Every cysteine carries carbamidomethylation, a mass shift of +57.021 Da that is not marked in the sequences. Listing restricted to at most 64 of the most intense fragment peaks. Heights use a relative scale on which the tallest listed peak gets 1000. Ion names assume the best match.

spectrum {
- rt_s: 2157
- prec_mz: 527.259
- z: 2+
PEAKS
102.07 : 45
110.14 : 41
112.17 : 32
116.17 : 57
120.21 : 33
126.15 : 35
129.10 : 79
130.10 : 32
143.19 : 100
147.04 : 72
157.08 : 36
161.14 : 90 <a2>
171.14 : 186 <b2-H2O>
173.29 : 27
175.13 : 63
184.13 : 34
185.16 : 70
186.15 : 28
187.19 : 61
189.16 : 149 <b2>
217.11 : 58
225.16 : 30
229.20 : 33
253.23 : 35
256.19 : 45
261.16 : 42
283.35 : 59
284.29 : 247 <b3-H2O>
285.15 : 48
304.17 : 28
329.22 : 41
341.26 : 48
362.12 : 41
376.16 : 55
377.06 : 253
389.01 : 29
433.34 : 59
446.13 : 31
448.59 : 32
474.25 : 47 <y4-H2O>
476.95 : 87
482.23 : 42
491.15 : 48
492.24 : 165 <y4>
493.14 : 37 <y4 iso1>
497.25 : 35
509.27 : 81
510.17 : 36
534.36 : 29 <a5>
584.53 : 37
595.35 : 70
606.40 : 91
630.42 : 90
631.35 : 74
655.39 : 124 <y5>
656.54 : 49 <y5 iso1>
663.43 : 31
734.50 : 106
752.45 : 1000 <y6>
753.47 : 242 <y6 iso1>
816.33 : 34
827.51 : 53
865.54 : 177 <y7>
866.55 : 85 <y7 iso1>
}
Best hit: STLPYDTEK
ID confidence: 99%
Other possibilities: nothing close
PTMs: none; Calculated monoisotopic mass: 1052.5026 Da; Cleavages seen: 4 of 8; Taxon: Deinococcus radiodurans; Residues the ladder does not order: S1-T2, D6-K9

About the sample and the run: The proteins were cleaved with trypsin. Fragmentation | HCD. Expect fragment mass errors of up to 0.5 m/z.